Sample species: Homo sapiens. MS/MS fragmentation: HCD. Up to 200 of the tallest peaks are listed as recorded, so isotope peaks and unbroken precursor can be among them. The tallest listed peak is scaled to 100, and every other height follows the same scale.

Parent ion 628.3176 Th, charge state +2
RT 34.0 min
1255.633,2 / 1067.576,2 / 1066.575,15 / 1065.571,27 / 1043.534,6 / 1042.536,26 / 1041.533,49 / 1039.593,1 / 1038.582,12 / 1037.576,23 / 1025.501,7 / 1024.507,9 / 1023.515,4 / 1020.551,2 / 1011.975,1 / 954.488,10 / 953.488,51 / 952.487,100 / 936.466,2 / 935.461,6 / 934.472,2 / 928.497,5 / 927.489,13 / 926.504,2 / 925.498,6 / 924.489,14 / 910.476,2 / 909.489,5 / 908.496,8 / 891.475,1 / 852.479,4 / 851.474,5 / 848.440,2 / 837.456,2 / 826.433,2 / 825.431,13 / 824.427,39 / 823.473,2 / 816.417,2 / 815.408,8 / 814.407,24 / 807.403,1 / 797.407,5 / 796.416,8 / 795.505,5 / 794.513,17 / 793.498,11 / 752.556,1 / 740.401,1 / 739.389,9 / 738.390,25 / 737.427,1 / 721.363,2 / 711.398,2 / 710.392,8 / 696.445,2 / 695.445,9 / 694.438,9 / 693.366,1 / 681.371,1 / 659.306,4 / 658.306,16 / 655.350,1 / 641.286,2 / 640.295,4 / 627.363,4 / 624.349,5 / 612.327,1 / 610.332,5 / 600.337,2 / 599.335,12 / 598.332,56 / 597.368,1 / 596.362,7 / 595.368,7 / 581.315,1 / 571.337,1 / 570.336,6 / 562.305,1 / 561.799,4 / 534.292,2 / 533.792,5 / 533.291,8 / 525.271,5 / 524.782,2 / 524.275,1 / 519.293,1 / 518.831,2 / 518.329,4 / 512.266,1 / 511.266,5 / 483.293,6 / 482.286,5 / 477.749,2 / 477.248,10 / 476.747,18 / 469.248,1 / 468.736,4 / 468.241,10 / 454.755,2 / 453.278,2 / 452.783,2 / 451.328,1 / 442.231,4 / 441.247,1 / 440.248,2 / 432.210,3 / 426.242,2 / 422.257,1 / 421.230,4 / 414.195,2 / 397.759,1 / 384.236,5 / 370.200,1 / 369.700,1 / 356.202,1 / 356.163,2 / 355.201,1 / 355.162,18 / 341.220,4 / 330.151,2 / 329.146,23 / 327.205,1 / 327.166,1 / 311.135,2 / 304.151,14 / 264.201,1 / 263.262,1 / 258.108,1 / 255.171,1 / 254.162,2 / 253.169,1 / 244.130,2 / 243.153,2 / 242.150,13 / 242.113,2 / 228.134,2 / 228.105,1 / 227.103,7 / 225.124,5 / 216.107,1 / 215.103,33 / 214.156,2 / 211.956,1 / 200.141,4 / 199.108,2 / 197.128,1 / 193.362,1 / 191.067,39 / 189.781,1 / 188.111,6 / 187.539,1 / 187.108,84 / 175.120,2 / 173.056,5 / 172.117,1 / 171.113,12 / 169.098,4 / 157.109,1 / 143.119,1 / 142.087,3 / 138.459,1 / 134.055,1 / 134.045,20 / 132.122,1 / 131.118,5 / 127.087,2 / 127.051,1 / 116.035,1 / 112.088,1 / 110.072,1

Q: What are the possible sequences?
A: DVNLRPEQLGD, 99%

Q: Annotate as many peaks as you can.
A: 952.487 b8, 187.108 a2, 598.332 b5, 953.488 b8 iso1, 1041.533 y9, 824.427 b7, 191.067 y2, 215.103 b2, 1065.571 b9, 1042.536 y9 iso1, 814.407 y7, 329.146 b3, 1037.576 a9, 134.045 y1, 355.162 internal-PEQ, 476.747 b8^2+, 658.306 y6, 1066.575 b9 iso1, 304.151 y3, 924.489 a8, 242.150 internal-QL, 927.489 y8, 825.431 b7 iso1, 1038.582 a9 iso1, 599.335 b5 iso1, 171.113 internal-LG, 477.248 b8^2+ iso1, 954.488 b8 iso2, 1024.507 y9-NH3, 815.408 y7 iso1, 533.291 b9^2+, 227.103 internal-PE, 1025.501 y9-NH3 iso1, 1043.534 y9 iso2, 570.336 a5, 925.498 a8 iso1, 935.461 b8-NH3, 188.111 a2 iso1, 173.056 y2-H2O, 384.236 internal-NLR, 928.497 y8 iso1, 533.792 b9^2+ iso1, 511.266 internal-RPEQ, 525.271 internal-PEQLG, 659.306 y6 iso1, 561.799 b10^2+, 1023.515 y9-H2O, 640.295 y6-H2O, 200.141 internal-NL-CO, 442.231 b4, 432.210 y4, 243.153 internal-QL iso1, 214.156 internal-QL-CO, 254.162 internal-RP, 926.504 a8 iso2, 936.466 b8-NH3 iso1, 356.163 internal-PEQ iso1, 1067.576 b9 iso2, 816.417 y7 iso2, 600.337 b5 iso2, 477.749 b8^2+ iso2, 934.472 b8-H2O, 414.195 y4-H2O, 199.108 internal-PE-CO, 228.134 internal-NL, 311.135 b3-H2O, 330.151 b3 iso1, 826.433 b7 iso2, 1255.633 prec, 534.292 b9^2+ iso2, 562.305 b10^2+ iso1, 216.107 b2 iso1, 1039.593 a9 iso2, 512.266 internal-RPEQ iso1, 571.337 a5 iso1, 116.035 y1-H2O, 807.403 b7-NH3, 172.117 internal-LG iso1, 112.088 imm(R-NH3), 327.205 internal-VNL, 143.119 internal-LG-CO, 258.108 internal-EQ, 228.105 internal-PE iso1

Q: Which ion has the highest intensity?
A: It is b8 at m/z 952.487: the first 8 residues (DVNLRPEQ), charge 1+.

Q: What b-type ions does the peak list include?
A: b2, b3, b4, b5, b7, b8, b9 and b10.